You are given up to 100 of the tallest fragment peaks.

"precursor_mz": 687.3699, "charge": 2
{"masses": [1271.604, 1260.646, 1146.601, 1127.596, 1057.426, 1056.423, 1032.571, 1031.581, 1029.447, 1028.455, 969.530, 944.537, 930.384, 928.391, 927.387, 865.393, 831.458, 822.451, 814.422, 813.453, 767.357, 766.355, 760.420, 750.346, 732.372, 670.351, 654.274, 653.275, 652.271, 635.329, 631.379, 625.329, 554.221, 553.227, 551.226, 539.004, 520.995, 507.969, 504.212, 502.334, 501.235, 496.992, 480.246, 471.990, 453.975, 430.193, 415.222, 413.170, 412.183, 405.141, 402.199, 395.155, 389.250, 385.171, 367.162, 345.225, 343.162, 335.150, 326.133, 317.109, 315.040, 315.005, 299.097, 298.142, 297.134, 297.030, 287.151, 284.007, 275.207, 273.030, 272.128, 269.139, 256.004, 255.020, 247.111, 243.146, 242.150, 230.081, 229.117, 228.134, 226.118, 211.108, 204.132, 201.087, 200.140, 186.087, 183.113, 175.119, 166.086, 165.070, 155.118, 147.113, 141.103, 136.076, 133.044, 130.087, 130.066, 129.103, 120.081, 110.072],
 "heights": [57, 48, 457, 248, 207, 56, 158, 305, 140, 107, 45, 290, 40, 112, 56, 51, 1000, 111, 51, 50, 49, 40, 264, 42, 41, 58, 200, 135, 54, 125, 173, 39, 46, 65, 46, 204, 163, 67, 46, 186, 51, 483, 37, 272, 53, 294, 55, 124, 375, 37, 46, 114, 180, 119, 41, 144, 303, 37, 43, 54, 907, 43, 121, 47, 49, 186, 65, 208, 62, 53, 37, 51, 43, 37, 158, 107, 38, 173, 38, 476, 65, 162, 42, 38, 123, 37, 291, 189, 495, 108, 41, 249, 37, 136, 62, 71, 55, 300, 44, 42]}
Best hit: LNDSIAEELNKK
Probability: 0.99
Monoisotopic mass: 1372.7198 Da | Mass error: +4.0 ppm | Share of listed intensity explained: 41% | Backbone bonds with an ion: 11 of 11 | Source protein: DNA-directed RNA polymerase III subunit RPC8 (POLR3H, Q9Y535) | Residues: 22-33 | Taxon: Homo sapiens | Neutral mass: 1372.725 Da | Stretches of unproven order: none
Fragment annotation:
129.103 y1-H2O
130.087 y1-NH3
147.113 y1
200.140 a2
211.108 b2-NH3
228.134 b2
275.207 y2
299.097 internal-NDS-H2O
317.109 internal-NDS
326.133 b3-NH3
343.162 b3
389.250 y3
402.199 a4
412.183 b4-H2O
413.170 b4-NH3
430.193 b4
502.334 y4
631.379 y5
760.420 y6
813.453 y7-H2O
831.458 y7
944.537 y8
1031.581 y9
1146.601 y10
1260.646 y11

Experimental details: organism=Homo sapiens. Sample details: strain: HEK293T; material: cells; method: Q Exactive, data-dependent MS/MS. The digesting enzyme was trypsin. Fragmentation type: HCD.